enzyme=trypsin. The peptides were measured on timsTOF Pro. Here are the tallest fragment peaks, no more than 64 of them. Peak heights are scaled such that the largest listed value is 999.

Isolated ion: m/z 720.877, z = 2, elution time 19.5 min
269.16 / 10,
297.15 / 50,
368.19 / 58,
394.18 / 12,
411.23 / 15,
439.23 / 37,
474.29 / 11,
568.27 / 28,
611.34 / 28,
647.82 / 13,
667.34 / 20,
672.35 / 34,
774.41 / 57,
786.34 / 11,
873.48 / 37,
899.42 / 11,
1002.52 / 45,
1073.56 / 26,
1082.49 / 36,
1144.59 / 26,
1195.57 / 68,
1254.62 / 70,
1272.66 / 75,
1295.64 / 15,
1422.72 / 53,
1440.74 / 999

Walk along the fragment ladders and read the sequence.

Precursor neutral mass is 1439.739 Da (m/z 720.877, charge state 2+).

y ladder, starting at 19.018 for water plus a proton, read from the C-terminus:
y 474.29: +455.27 = a gap, left open
y 611.34: +137.05 = H
y 774.41: +163.07 = Y
y 873.48: +99.07 = V
y 1002.52: +129.04 = E
y 1073.56: +71.04 = A
y 1144.59: +71.03 = A
y 1272.66: +128.07 = Q
Going from the last y ion to the whole peptide (MH+): 168.09 = a mass that would fit A + P

With a proton (1.007) as the starting point, the b ladder from the N-terminus reads:
b 297.15: +296.14 = a gap, left open
b 368.19: +71.04 = A
b 439.23: +71.04 = A
b 568.27: +129.04 = E
b 667.34: +99.07 = V
b 1082.49: +415.15 = a gap, left open
b 1195.57: +113.08 = L/I
The gap from the last b ion to the whole peptide (MH+, less water) is 227.17, which corresponds to a mass that would fit K + V

From b 1082.49, y 474.29 and the neutral mass: 115.03 = D

Putting the steps together: [168.09 Da]QAAEVYHDL[227.17 Da]. This is not a full sequence. L is written for L/I.

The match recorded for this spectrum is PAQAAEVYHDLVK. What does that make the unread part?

PA accounts for the 168.09 gap (calc. 168.090).
VK accounts for the 227.17 gap (calc. 227.163).
Calculated mass 1439.741 Da; observed 1439.739 Da.

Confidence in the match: confident
Interpreted peaks: 269.16 (a3), 297.15 (b3), 368.19 (b4), 411.23 (a5), 439.23 (b5), 474.29 (y4), 568.27 (b6), 611.34 (y5), 647.82 (b12++), 667.34 (b7), 672.35 (y12++), 774.41 (y6), 873.48 (y7), 1002.52 (y8), 1073.56 (y9), 1082.49 (b10), 1144.59 (y10), 1195.57 (b11), 1272.66 (y11), 1440.74 (prec)